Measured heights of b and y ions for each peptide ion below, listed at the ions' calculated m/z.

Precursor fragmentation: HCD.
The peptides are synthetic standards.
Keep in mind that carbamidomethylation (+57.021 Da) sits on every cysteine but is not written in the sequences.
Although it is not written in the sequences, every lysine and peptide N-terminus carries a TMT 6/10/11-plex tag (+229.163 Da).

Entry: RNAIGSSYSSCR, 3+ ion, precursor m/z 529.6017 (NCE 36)
175.119 100 y1
193.639 10 b1^2
250.661 24 b2^2
286.179 29 b3^2
335.150 6 y2
342.721 6 b4^2
371.232 10 b5^2
414.748 14 b6^2
422.182 15 y3
458.264 37 b7^2
509.214 47 y4
539.796 20 b8^2
571.351 7 b3
583.312 27 b9^2
626.828 14 b10^2
672.277 29 y5
706.843 18 b11^2
741.457 7 b5
759.309 24 y6
846.341 21 y7
903.362 70 y8
1016.447 10 y9
1201.527 5 y11

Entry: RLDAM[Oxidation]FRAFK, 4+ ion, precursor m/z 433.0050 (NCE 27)
193.639 5 b1^2
262.176 3 y2^2
307.695 100 b3^2
343.213 4 b4^2
375.745 2 y4^2
376.276 25 y1
379.213 9 b7^3
402.892 1 b8^3
449.279 27 y5^2
451.915 4 b9^3
490.265 4 b6^2
522.797 7 y6^2
523.344 10 y2
558.315 38 y7^2
594.381 10 y3
615.829 3 y8^2

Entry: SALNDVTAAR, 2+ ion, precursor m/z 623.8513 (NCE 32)
175.119 43 y1
246.156 4 y2
317.202 20 b1
388.239 18 b2
418.241 5 y4
501.323 15 b3
517.309 86 y5
632.336 5 y6
730.393 100 b5
746.379 11 y7
829.462 19 b6
859.463 11 y8
930.509 30 b7
1001.547 13 b8
1072.584 16 b9

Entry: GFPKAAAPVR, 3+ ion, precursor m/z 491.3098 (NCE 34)
175.119 77 y1
257.161 4 y5^2
287.192 16 b1
371.240 13 y3
434.260 24 b2
442.277 7 y4
444.789 23 b4^2
471.308 2 y7^2
480.308 33 b5^2
513.314 10 y5
515.826 72 b6^2
519.835 40 y8^2
551.345 100 b7^2
584.352 12 y6
593.369 11 y9^2
599.871 6 b8^2
649.405 23 b9^2
1030.645 2 b6
1038.662 4 y8
1101.682 2 b7

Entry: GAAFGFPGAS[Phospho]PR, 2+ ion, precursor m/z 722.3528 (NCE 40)
175.119 55 y1
272.172 100 y2
287.192 23 b1
358.229 35 b2
429.266 44 b3
576.334 22 b4
633.356 71 b5
780.424 54 b6
934.498 12 b8

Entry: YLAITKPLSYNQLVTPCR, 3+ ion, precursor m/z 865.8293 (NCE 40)
175.119 42 y1
335.150 4 y2
393.234 98 b1
432.202 38 y3
506.318 72 b2
533.250 22 y4
574.876 65 b6^2
577.355 100 b3
623.402 5 b7^2
632.318 18 y5
679.944 18 b8^2
690.439 48 b4
723.460 20 b9^2
745.403 18 y6
791.486 31 b5
804.992 7 b10^2
862.013 31 b11^2
873.461 13 y7
903.001 11 y13^2
926.043 30 b12^2
953.525 12 y14^2
982.585 9 b13^2
987.504 18 y8
1010.067 6 y15^2
1045.585 10 y16^2
1102.127 7 y17^2
1148.744 6 b6
1150.567 18 y9
1237.599 28 y10
1350.683 11 y11
1447.736 88 y12
1804.994 3 y13
1906.042 3 y14

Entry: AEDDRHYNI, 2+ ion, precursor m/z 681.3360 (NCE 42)
246.145 12 y2
301.207 39 b1
408.706 30 b5^2
409.208 18 y3
430.250 37 b2
477.236 21 b6^2
545.277 100 b3
546.267 40 y4
558.767 12 b7^2
615.789 21 b8^2
660.304 86 b4
702.368 58 y5
816.405 12 b5
817.395 69 y6
932.422 16 y7

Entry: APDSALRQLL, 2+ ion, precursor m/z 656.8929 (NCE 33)
301.207 100 b1
470.774 29 b7^2
513.287 71 b3
534.804 14 b8^2
591.346 29 b9^2
671.356 29 b5
800.499 57 y7
1012.579 57 y9

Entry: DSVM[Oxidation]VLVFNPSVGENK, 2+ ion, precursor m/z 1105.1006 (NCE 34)
345.197 29 b1
376.276 48 y1
432.229 32 b2
490.319 34 y2
531.298 45 b3
619.361 11 y3
676.383 59 y4
678.333 26 b4
775.451 19 y5
777.401 28 b5
862.483 15 y6
890.485 31 b6
959.536 100 y7
989.554 20 b7
1073.579 77 y8
1136.622 9 b8
1220.647 38 y9
1250.665 10 b9
1319.716 21 y10
1432.800 15 y11
1531.868 6 y12

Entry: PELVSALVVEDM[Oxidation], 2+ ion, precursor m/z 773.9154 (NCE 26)
166.053 44 y1
281.080 100 y2
410.123 37 y3
456.266 2 b2
509.191 55 y4
569.350 26 b3
608.260 10 y5
668.418 19 b4
755.450 8 b5
826.487 38 b6
939.571 77 b7
1038.640 97 b8
1137.708 56 b9
1266.751 28 b10
1381.778 7 b11